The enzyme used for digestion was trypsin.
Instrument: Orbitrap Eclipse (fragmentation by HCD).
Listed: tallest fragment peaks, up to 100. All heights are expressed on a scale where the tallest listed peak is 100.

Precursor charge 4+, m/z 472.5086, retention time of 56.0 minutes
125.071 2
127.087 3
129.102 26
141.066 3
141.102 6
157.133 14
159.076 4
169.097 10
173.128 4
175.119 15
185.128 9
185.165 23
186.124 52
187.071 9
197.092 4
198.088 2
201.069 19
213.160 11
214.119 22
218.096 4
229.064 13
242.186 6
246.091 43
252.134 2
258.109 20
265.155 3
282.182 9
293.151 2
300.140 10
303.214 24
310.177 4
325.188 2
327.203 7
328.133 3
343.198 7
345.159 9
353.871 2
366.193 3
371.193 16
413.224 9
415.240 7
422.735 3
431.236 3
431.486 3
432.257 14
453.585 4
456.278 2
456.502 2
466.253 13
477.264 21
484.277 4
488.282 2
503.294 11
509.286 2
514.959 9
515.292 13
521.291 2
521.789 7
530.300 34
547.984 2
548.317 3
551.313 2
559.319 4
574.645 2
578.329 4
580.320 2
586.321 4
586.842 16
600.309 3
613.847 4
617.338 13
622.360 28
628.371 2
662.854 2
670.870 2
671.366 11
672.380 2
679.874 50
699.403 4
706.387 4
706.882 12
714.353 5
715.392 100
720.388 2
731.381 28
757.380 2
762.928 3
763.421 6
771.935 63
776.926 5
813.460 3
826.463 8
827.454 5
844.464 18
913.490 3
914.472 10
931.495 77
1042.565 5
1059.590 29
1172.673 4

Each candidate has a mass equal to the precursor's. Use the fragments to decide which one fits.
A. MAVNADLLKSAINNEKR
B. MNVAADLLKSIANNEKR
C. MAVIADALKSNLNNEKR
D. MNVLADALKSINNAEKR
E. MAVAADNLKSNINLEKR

Chosen: D (MNVLADALKSINNAEKR).

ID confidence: 99%
Fragment assignments: 157.133: LA-CO internal; 159.076: AD-CO internal; 175.119: y_1; 185.128: LA internal; 185.165: VL-CO internal; 186.124: NV-CO internal; 187.071: AD internal; 213.160: VL internal; 214.119: NV internal; 218.096: a_2; 229.064: b_2-NH3; 242.186: LK internal; 246.091: b_2; 258.109: ADA internal; 303.214: y_2; 327.203: NVL internal; 328.133: b_3-NH3; 345.159: b_3; 353.871: y_9^3; 366.193: y_6^2; 371.193: LADA internal; 415.240: y_11^3; 422.735: y_7^2; 432.257: y_3; 453.585: y_12^3; 466.253: y_8^2; 477.264: y_13^3; 503.294: y_4; 514.959: y_14^3; 515.292: y_14^3 M+1; 521.291: y_9-H2O^2; 521.789: y_9-NH3^2; 530.300: y_9^2; 547.984: y_15^3; 548.317: y_15^3 M+1; 578.329: y_10-NH3^2; 586.842: y_10^2; 600.309: y_5-NH3; 613.847: y_11-NH3^2; 617.338: y_5; 622.360: y_11^2; 670.870: y_12-H2O^2; 671.366: y_12-NH3^2; 679.874: y_12^2; 706.387: y_13-H2O^2; 706.882: y_13-NH3^2; 714.353: y_6-NH3; 715.392: y_13^2; 731.381: y_6; 762.928: y_14-H2O^2; 763.421: y_14-NH3^2; 771.935: y_14^2; 844.464: y_7; 913.490: y_8-H2O; 914.472: y_8-NH3; 931.495: y_8; 1042.565: y_9-NH3; 1059.590: y_9; 1172.673: y_10